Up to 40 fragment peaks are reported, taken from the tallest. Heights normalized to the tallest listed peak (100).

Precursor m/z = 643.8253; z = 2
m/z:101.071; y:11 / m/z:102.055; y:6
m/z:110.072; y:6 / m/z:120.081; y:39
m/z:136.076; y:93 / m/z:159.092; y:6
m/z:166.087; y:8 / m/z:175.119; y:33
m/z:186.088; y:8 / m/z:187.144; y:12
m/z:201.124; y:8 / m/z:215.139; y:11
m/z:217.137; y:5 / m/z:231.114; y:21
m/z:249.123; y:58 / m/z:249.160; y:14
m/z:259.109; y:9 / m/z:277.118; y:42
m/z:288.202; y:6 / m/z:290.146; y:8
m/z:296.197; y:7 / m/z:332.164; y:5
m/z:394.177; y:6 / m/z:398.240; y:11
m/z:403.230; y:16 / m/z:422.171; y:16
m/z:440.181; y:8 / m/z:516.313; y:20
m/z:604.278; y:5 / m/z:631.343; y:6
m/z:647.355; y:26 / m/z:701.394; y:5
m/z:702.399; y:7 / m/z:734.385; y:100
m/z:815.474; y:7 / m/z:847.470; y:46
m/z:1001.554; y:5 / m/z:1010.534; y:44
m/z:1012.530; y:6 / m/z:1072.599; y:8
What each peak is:
mz,ion
175.12,y1 +R
290.15,y2 +D
403.23,y3 +I
516.31,y4 +L
647.36,y5 +M
734.39,y6 +S
847.47,y7 +L
1010.53,y8 +Y
277.12,b2 +EF
440.18,b3 +Y
259.11,b2-H2O
422.17,b3-H2O
102.06,a1
249.12,a2
201.12,int. LS
332.16,int. LSM
120.08,immonium F
136.08,immonium Y
Suggested sequence: EFYLSMLIDR [secure, 99%]
PTMs: none
Theoretical neutral mass: 1285.6377 Da
Intensity explained: 76%
Backbone bonds with an ion: 8 of 9
Measured neutral mass: 1285.636 Da

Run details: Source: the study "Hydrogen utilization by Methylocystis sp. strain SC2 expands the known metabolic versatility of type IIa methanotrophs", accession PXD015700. Taxonomy: Methylocystis hydrogenophila. Conditions of this sample: strain: SC2; material: cells. Digestion enzyme: trypsin. Spectra were acquired on Q Exactive.